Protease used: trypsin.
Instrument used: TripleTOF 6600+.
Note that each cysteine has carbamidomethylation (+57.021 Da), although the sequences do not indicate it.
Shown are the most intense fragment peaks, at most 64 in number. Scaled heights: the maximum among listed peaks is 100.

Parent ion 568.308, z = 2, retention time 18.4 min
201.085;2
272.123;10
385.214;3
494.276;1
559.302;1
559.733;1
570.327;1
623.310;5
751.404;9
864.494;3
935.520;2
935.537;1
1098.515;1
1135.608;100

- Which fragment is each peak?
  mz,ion
494.276,y4
623.310,y5 +E
751.404,y6 +K
864.494,y7 +I
935.537,y8 +A
201.085,b2 +[+42.0106]-SA
272.123,b3 +A
385.214,b4 +I
559.302,parent-H2O++
1135.608,parent

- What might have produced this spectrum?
  [+42.0106]-SAAIKETFAR
Conf.: 0.99
Other contenders: n/a

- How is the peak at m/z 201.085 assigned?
  At m/z 201.085: b2, corresponding to the first 2 residues (SA), charge 1+.

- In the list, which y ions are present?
  y4, y5, y6, y7 and y8.